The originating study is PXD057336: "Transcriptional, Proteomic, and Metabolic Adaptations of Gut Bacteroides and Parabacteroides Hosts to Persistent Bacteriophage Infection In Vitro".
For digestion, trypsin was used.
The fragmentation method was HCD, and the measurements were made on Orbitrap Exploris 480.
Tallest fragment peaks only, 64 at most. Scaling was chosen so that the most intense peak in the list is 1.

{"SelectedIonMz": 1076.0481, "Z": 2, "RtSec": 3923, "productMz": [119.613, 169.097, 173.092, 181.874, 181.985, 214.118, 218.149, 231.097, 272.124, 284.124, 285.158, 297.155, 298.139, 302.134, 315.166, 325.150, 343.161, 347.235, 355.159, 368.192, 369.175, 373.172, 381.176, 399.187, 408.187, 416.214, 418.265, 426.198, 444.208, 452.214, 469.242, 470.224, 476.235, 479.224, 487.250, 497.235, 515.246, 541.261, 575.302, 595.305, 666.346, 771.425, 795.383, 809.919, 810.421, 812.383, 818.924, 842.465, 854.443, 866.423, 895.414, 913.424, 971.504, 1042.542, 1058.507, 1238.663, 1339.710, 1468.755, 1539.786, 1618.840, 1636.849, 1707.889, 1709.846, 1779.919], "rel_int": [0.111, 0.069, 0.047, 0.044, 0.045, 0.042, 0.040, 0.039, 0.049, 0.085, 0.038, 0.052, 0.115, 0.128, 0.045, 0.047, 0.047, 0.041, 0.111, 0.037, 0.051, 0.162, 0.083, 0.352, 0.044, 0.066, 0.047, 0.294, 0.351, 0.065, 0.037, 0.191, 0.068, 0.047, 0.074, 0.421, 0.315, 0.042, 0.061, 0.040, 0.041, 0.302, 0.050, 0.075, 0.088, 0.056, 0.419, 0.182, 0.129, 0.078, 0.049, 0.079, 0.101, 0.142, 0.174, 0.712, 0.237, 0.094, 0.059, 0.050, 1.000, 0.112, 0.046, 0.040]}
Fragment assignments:
1636.849,y(16)
1238.663,y(12)
497.235,b(6)-H2O
818.924,y(16) 2+
399.187,int(PAET)
444.208,b(5)
515.246,b(6)
771.425,y(7)
426.198,b(5)-H2O
1339.710,y(13)
842.465,y(8)
373.172,b(4)
1042.542,y(10)
854.443,y(17) 2+
302.134,b(3)
298.139,int(PAE)
1707.889,y(17)
355.159,b(4)-H2O
971.504,y(9)
1468.755,y(14)
810.421,y(16)-H2O 2+ M+1
284.124,b(3)-H2O
913.424,b(10)
809.919,y(16)-H2O 2+
487.250,a(6)
169.097,int(AP)
476.235,y(4)
416.214,a(5)
575.302,y(5)
1539.786,y(15)
812.383,b(9)
369.175,int(APAE)
1618.840,y(16)-H2O
895.414,b(10)-H2O
272.124,int(EAA)
173.092,b(2)
343.161,int(EAAA)
214.118,int(AAA)
218.149,y(2)
595.305,int(PAETPV)
231.097,int(TE)
Possible identities:
- ATEAAAPAETPVAEAPVVEEAK, probability 0.99
Calculated monoisotopic mass: 2150.0743 Da; Mass error: +3.4 ppm; Cleavages seen: 16 of 21; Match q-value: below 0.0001; Taxon: Bacteroides intestinalis; Measured neutral mass: 2150.082 Da